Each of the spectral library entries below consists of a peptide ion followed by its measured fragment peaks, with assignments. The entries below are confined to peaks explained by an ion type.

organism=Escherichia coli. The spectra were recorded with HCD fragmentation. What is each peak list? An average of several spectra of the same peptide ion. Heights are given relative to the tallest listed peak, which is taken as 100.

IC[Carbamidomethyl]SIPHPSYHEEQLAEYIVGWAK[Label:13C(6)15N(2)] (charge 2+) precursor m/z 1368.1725
(101.0713,33) (imm. Q)
(110.0715,99) (imm. H)
(136.0757,100) (imm. Y)
(137.1165,62) (y1-H2O)
(155.1269,49) (y1)
(159.0917,66) (imm. W)
(183.1129,25) (internal SI-H2O)
(183.1491,22) (internal IP-CO)
(185.1275,58) (internal LA)
(201.1234,20) (internal SI)
(211.1441,22) (internal IP)
(226.1641,70) (y2)
(242.1495,19) (internal QL)
(244.1080,27) (internal GW)
(274.1216,55) (b2)
(315.1456,16) (internal GWA)
(343.1432,82) (b3-H2O)
(361.1537,67) (b3)
(412.2425,37) (y3)
(456.2277,29) (b4-H2O)
(469.2652,98) (y4)
(568.3331,56) (y5)
(614.2565,16) (internal PSYHE)
(681.4155,16) (y6)
(708.3496,23) (b6)
(743.2989,15) (internal PSYHEE)
(789.8540,44) (b13(2+))
(790.3554,47) (b13(2+) isotope)
(846.3927,24) (b14(2+))
(881.9151,24) (b15(2+))
(946.4365,30) (b16(2+))
Certainty: 99%

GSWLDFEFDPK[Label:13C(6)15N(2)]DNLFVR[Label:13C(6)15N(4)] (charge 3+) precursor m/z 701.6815
(102.0551,6) (imm. E)
(120.0807,52) (imm. F)
(159.0914,100) (imm. W)
(185.1271,16) (y1)
(201.1231,5) (internal LD-CO)
(229.1178,7) (internal LD)
(230.0765,2) (internal DN)
(234.1688,7) (internal PK[Label:13C(6)15N(2)])
(246.1225,2) (internal SW-CO)
(274.1176,2) (internal SW)
(284.1954,3) (y2)
(313.1288,13) (b3-H2O)
(343.1606,3) (internal DNL)
(376.1854,2) (internal LDF)
(431.2631,5) (y3)
(455.2661,5) (y7(2+))
(503.7927,16) (y8(2+))
(544.3472,3) (y4)
(658.3900,21) (y5)
(773.4166,21) (y6)
(909.5255,8) (y7)
(1006.5786,42) (y8)
(1121.6061,4) (y9)
(1268.6735,3) (y10)
Certainty: 99%